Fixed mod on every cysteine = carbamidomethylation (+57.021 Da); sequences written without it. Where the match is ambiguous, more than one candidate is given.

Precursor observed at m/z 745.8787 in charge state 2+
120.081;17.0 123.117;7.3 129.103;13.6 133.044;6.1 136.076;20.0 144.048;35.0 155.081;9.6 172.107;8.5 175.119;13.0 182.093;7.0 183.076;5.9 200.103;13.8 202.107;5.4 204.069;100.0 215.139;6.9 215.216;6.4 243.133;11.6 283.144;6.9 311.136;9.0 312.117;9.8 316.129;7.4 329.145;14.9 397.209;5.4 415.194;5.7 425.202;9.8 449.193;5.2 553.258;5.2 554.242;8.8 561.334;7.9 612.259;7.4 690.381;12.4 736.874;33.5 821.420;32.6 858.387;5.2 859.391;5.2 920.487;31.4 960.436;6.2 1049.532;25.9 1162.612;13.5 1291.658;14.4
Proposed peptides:
#1 QAELEVMETALTR (confidence 99%)
Molecular formula: C62H107N17O23S
Precursor mass error: -1.2 ppm
Protein match: Cellulose synthase (UDP-forming), family GT2 (Esi_0004_0105, D8LMC3)
Residues: 526-538
Protein's organism: Ectocarpus siliculosus
Residues whose order the peaks leave open: Q1-A2, T9-T12
Fragment matches: 172.11 a2+; 175.12 y1+; 182.09 b2-H2O+; 183.08 b2-NH3+; 200.10 b2+; 215.14 internal LT; 243.13 internal EL; 311.14 b3-H2O+; 312.12 b3-NH3+; 329.15 b3+; 425.20 b4-NH3+; 553.26 b5-H2O+; 554.24 b5-NH3+; 561.33 y5+; 690.38 y6+; 736.87 prec-H2O++; 821.42 y7+; 920.49 y8+; 1049.53 y9+; 1162.61 y10+; 1291.66 y11+

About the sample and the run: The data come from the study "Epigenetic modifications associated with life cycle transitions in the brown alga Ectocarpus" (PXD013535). Sampled organism(s): Ectocarpus siliculosus. Recorded for this sample: strain: Ec32; material: histones from isolated nuclei; extract: acid-extracted histones, SDS-PAGE gel band, protease digest. The proteins were cleaved with trypsin. The measurements used Q Exactive HF-X as the mass spectrometer and HCD for fragmentation.